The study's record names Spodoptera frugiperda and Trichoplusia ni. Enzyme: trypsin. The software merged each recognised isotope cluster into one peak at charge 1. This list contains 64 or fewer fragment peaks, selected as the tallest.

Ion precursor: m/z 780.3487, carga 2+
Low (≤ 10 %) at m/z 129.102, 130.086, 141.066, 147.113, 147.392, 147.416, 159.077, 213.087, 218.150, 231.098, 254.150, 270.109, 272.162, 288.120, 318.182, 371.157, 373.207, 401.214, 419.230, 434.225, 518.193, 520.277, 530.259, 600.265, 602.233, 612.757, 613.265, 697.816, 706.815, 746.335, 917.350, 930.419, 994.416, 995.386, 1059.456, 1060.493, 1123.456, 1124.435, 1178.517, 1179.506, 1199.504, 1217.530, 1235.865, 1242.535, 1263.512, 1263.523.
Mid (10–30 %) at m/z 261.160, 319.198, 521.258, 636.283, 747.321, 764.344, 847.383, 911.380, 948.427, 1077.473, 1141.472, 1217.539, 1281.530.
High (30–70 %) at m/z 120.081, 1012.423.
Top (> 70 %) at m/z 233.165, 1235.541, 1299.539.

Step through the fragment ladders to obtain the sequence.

Taking the precursor at m/z 780.3487 with its charge of 2+, we get a neutral mass of 1558.683 Da.

From a start of water plus a proton (19.018), the y ions read from the C-terminal end:
y1 147.113: +128.095 = K
y2 218.150: +71.037 = A
y3 319.198: +101.048 = T
y4 434.225: +115.027 = D
y5 521.258: +87.033 = S
y6 636.283: +115.025 = D
y7 764.344: +128.061 = Q
y8 911.380: +147.036 = M(+15.99)
y9 1012.423: +101.043 = T
y10 1141.472: +129.049 = E
y12 1299.539: +158.067 = a gap that fits A + S, or G + T (order open)
From the last y ion to the whole peptide (MH+): 260.15 = a gap that fits F + L/I (order open)

Reading from the N-terminal end, the b series starts at a proton (1.007):
b2 261.160: +260.153 = a gap that fits F + L/I (order open)
b3 318.182: +57.022 = G
b4 419.230: +101.048 = T

Together the steps give [gap 260.153]GTETM[Oxidation]QDSDTAK, with each open stretch written as its mass.

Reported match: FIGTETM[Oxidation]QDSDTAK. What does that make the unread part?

Gap 260.153 -> FI (260.152)
Calculated mass 1558.682 Da; observed 1558.683 Da.

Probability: 99%
Annotated peaks:
- 147.113: y1
- 218.150: y2
- 319.198: y3
- 434.225: y4
- 521.258: y5
- 636.283: y6
- 764.344: y7
- 911.380: y8
- 1012.423: y9
- 1141.472: y10
- 1299.539: y12
- 706.815: y13++
- 261.160: b2
- 318.182: b3
- 419.230: b4
- 129.102: y1-H2O
- 130.086: y1-NH3
- 746.335: y7-H2O
- 747.321: y7-NH3
- 847.383: y8-CH4SO
- 948.427: y9-CH4SO
- 994.416: y9-H2O
- 1077.473: y10-CH4SO
- 1123.456: y10-H2O
- 1124.435: y10-NH3
- 1178.517: y11-CH4SO
- 612.757: y11-H2O++
- 1235.541: y12-CH4SO
- 1281.530: y12-H2O
- 697.816: y13-H2O++
- 530.259: b5-H2O
- 233.165: a2
- 141.066: internal GT-H2O
- 159.077: internal GT
- 213.087: internal TE-H2O
- 231.098: internal TE
- 254.150: internal IGT-H2O
- 270.109: internal GTE-H2O
- 272.162: internal IGT
- 288.120: internal GTE
- 120.081: immonium F